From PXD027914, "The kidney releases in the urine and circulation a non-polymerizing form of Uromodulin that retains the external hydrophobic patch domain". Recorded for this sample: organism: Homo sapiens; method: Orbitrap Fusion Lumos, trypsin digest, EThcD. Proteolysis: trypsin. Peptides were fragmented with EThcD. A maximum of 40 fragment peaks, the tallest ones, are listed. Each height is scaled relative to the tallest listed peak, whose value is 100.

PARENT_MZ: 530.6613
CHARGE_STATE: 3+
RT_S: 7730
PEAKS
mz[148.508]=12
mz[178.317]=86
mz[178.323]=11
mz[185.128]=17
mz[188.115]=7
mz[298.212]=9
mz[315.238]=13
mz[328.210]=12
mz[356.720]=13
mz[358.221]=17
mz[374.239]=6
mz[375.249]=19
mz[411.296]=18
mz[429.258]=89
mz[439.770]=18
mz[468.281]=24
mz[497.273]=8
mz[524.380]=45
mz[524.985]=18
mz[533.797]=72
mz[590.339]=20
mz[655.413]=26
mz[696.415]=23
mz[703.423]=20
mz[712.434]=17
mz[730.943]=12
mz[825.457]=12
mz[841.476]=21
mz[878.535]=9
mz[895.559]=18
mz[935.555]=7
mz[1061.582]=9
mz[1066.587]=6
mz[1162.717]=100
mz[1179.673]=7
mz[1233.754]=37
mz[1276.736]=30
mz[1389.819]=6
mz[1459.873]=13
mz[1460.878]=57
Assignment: IALLLPQEGPLAAVGK (prob. 0.99)
Modifications: none | Formula: C74H128N18O20 | Matched intensity: 79% | Backbone bonds with an ion: 11 of 15 | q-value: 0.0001 | Observed mass: 1588.962 Da
Matched peaks: {"185.128": "b2", "188.115": "z2", "298.212": "b3", "315.238": "c3", "328.210": "y7^2", "356.720": "y8^2", "358.221": "z4", "374.239": "y4", "411.296": "b4", "429.258": "z5", "524.380": "b5", "524.985": "precursor-NH3^3", "533.797": "y11^2", "590.339": "y12^2", "655.413": "y7", "696.415": "z8", "703.423": "y14^2", "712.434": "y8", "825.457": "z9", "841.476": "y9", "878.535": "b8", "895.559": "c8", "935.555": "b9", "1066.587": "y11", "1162.717": "c11", "1179.673": "y12", "1233.754": "c12", "1276.736": "z13", "1389.819": "z14", "1459.873": "c15-H", "1460.878": "c15"}